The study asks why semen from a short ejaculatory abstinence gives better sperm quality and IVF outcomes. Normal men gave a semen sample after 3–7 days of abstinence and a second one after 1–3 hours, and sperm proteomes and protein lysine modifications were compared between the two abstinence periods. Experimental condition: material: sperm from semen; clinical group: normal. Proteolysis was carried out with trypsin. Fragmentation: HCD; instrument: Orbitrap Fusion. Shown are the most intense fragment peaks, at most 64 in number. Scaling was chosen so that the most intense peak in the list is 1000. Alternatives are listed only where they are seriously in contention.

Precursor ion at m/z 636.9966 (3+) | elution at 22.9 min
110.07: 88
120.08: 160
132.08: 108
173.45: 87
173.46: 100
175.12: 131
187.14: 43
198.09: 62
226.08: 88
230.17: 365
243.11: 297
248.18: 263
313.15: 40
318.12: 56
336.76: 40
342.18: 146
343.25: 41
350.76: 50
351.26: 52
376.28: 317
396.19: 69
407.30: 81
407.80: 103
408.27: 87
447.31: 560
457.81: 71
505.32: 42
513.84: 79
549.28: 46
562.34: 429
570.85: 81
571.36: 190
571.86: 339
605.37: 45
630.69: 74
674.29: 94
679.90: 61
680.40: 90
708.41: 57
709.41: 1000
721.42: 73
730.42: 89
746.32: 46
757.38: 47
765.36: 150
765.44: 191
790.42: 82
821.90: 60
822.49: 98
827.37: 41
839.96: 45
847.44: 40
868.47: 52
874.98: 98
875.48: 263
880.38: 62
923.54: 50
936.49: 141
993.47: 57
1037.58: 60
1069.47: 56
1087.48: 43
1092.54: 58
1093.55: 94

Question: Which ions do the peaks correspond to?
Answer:
120.08 → imm F
226.08 → b2-17
230.17 → whole tag
243.11 → b2
313.15 → internal NPT
342.18 → b3
376.28 → y1
396.19 → b4-17
447.31 → y2
562.34 → y3
674.29 → b6
709.41 → y4
822.49 → y5
923.54 → y6
1037.58 → y7
1069.47 → b10-18
1087.48 → b10

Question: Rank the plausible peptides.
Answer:
1. NQVAM[Oxidation]NPTNTIFDAK[TMT6plex] (prob. 0.99)

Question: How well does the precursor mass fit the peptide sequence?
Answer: The calculated value is m/z 636.9944, and the resulting error is +3.4 ppm.

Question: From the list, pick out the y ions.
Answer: y1, y2, y3, y4, y5, y6 and y7.

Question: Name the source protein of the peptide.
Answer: Heat shock-related 70 kDa protein 2 (HSPA2, P54652), residues 58 to 72.